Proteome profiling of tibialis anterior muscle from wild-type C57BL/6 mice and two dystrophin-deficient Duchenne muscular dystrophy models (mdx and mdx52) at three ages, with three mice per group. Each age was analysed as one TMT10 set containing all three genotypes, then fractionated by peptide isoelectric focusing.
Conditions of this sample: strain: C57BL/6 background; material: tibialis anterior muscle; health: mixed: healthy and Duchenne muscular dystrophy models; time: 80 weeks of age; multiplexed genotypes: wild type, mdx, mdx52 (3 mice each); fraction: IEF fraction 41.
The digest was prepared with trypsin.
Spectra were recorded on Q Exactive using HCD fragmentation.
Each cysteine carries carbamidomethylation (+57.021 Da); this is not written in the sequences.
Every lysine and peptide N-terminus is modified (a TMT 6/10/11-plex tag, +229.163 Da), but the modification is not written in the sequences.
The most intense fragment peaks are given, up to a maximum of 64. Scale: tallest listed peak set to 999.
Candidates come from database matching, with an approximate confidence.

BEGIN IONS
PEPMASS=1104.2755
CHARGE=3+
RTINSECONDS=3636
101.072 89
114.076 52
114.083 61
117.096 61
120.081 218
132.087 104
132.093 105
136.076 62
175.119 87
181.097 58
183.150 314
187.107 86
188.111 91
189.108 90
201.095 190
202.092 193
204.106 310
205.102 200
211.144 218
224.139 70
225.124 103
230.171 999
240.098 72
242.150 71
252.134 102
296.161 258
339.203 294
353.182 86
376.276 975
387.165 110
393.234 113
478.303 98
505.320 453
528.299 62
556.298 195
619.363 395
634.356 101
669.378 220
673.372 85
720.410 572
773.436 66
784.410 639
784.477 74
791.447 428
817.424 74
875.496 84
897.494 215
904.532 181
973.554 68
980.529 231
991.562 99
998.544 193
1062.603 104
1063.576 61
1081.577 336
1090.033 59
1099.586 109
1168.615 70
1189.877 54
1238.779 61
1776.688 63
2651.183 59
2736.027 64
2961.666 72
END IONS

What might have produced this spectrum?
YYLDITTPPTPLQLQQFASLATNEK (near certain, 99%)

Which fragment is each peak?
376.276 is y1 +K; 505.320 is y2 +E; 619.363 is y3 +N; 720.410 is y4 +T; 791.447 is y5 +A; 904.532 is y6 +L; 991.562 is y7 +S; 1062.603 is y8 +A; 393.234 is b1 +Y; 556.298 is b2 +Y; 669.378 is b3 +L; 784.410 is b4 +D; 897.494 is b5 +I; 998.544 is b6 +T; 1099.586 is b7 +T; 773.436 is y5-H2O; 973.554 is y7-H2O; 980.529 is b6-H2O; 1081.577 is b7-H2O; 528.299 is a2; 183.150 is int. PL-CO; 211.144 is int. PL; 242.150 is int. LQ; 296.161 is int. TPP; 339.203 is int. PLQ; 634.356 is int. PPTPLQ; 101.072 is immonium Q; 120.081 is immonium F; 136.076 is immonium Y; 230.171 is tag ion